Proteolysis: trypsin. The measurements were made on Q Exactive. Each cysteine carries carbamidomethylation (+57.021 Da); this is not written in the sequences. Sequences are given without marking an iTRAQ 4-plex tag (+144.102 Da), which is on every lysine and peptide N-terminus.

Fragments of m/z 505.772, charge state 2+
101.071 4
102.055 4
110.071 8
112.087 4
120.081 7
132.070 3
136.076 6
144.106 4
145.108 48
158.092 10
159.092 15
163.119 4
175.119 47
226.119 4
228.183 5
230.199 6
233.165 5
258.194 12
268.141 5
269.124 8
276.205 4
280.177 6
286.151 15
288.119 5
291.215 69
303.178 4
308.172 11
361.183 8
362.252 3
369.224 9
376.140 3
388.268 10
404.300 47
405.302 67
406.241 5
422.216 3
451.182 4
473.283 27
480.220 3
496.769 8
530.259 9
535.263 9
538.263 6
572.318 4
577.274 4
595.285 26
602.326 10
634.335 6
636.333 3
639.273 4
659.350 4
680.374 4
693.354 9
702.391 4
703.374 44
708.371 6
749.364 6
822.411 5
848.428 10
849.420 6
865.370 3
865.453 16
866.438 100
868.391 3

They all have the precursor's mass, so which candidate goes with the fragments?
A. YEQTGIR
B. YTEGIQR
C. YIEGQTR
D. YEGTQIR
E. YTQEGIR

B. b and y ions matched: 3 for A, 9 for B, 3 for C, 4 for D and 4 for E.

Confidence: almost certain
What each peak is:
m/z 101.071: immonium Q
m/z 102.055: immonium E
m/z 112.087: immonium R-NH3
m/z 136.076: immonium Y
m/z 145.108: whole tag
m/z 158.092: y1-NH3
m/z 175.119: y1
m/z 280.177: a1
m/z 286.151: y2-NH3
m/z 288.119: TEG internal
m/z 303.178: y2
m/z 308.172: b1
m/z 473.283: y4
m/z 496.769: parent-H2O^2+
m/z 538.263: b3
m/z 577.274: b4-H2O
m/z 595.285: b4
m/z 602.326: y5
m/z 680.374: a5
m/z 703.374: y6
m/z 708.371: b5